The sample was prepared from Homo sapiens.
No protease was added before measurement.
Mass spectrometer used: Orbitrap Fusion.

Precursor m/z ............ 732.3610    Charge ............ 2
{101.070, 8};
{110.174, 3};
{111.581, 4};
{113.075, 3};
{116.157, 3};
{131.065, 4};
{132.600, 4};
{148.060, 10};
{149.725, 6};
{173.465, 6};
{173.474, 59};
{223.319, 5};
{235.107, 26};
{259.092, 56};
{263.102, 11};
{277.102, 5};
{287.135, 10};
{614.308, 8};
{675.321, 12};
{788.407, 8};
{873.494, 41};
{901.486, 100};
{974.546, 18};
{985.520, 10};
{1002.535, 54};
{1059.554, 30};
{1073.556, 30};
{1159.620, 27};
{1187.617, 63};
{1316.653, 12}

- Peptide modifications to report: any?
  Nope.

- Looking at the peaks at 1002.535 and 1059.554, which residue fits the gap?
  The gap equals 57.019 and corresponds to glycine (G), which has a residue mass of 57.021.

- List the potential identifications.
  #1 DFQGARIITGQEE [0.99]

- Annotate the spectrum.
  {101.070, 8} imm Q;
{110.174, 3} n/a;
{111.581, 4} n/a;
{113.075, 3} n/a;
{116.157, 3} n/a;
{131.065, 4} n/a;
{132.600, 4} n/a;
{148.060, 10} y1;
{149.725, 6} n/a;
{173.465, 6} n/a;
{173.474, 59} n/a;
{223.319, 5} n/a;
{235.107, 26} a2;
{259.092, 56} y2-H2O;
{263.102, 11} b2;
{277.102, 5} y2;
{287.135, 10} internal TGQ;
{614.308, 8} n/a;
{675.321, 12} b6;
{788.407, 8} b7;
{873.494, 41} a8;
{901.486, 100} b8;
{974.546, 18} a9;
{985.520, 10} n/a;
{1002.535, 54} b9;
{1059.554, 30} b10;
{1073.556, 30} y10;
{1159.620, 27} a11;
{1187.617, 63} b11;
{1316.653, 12} b12

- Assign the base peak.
  The peak at m/z 901.486 is b8: the first 8 residues (DFQGARII), charge 1+.